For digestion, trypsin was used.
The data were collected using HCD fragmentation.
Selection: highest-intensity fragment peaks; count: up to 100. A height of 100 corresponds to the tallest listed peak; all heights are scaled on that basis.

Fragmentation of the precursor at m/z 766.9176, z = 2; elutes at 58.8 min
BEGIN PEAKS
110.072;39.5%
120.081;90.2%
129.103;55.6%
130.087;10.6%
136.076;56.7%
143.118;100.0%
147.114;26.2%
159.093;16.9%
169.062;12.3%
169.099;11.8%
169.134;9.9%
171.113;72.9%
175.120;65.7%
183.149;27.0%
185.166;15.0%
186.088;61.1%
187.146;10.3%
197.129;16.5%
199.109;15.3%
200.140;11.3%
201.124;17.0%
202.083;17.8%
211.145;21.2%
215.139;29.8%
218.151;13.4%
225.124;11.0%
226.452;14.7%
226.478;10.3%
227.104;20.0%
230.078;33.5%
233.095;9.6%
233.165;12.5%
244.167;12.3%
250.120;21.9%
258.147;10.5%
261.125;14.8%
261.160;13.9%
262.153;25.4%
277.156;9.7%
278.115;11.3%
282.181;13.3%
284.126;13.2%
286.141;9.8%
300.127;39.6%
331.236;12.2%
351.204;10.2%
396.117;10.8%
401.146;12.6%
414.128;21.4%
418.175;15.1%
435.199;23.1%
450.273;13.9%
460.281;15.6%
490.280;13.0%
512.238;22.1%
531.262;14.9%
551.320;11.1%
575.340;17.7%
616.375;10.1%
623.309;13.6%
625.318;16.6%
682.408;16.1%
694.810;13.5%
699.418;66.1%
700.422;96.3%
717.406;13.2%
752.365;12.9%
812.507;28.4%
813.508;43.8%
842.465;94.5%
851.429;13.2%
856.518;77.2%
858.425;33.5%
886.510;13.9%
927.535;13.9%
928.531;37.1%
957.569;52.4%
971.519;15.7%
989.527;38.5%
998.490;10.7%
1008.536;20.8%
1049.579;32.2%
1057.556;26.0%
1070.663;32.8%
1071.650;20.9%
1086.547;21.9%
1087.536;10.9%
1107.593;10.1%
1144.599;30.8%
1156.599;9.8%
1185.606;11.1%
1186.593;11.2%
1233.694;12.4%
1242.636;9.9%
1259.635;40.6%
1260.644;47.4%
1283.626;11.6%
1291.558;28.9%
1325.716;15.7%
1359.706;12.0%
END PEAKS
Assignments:
129.103	y1-H2O
130.087	y1-NH3
136.076	Y immonium
147.114	y1
169.062	b2-NH3
186.088	b2
258.147	y2-H2O
300.127	b3
575.340	y5
856.518	y8
957.569	y9
1070.663	y10
1144.599	b11
1233.694	y11
Peptide candidates:
* ANNYLTPALSVLEK | 99%
Chemical formula: C69H113N17O22
Explained intensity: 20%
Bonds covered: 8 of 13
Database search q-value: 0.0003
Observed mass: 1531.821 Da
Order taken from the database: A1-N2, P7-L9, S10-V11, L12-E13